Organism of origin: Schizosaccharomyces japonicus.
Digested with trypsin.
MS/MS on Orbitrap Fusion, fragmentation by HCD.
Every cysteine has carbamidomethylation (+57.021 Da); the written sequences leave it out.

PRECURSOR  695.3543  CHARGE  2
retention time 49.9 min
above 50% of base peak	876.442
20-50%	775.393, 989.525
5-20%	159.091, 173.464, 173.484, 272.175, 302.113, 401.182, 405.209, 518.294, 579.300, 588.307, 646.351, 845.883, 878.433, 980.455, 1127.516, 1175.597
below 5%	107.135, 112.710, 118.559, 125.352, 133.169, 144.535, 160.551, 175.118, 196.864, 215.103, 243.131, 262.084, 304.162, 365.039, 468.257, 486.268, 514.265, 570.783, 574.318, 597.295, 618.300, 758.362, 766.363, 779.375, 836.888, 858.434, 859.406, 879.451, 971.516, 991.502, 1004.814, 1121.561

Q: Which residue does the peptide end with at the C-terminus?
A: Residue: arginine (R).

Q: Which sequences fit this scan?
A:
  VDWLTEQLTER: secure

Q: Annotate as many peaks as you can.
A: 159.091 imm(W) | 175.118 y1 | 215.103 b2 | 302.113 int(DW) | 304.162 y2 | 401.182 b3 | 405.209 y3 | 486.268 a4 | 514.265 b4 | 518.294 y4 | 579.300 y9-H2O²⁺ | 588.307 y9²⁺ | 597.295 b5-H2O | 646.351 y5 | 758.362 y6-NH3 | 775.393 y6 | 858.434 y7-H2O | 859.406 y7-NH3 | 876.442 y7 | 971.516 y8-H2O | 989.525 y8 | 1175.597 y9

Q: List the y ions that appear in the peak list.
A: y1, y2, y3, y4, y5, y6, y7, y8 and y9.

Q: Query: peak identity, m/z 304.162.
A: At m/z 304.162 the ion is y2, which denotes the last 2 residues (ER), charge 1+.

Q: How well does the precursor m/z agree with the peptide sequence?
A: The m/z calculates to 695.3541, so the error is +0.3 ppm.

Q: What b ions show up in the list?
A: b2, b3 and b4.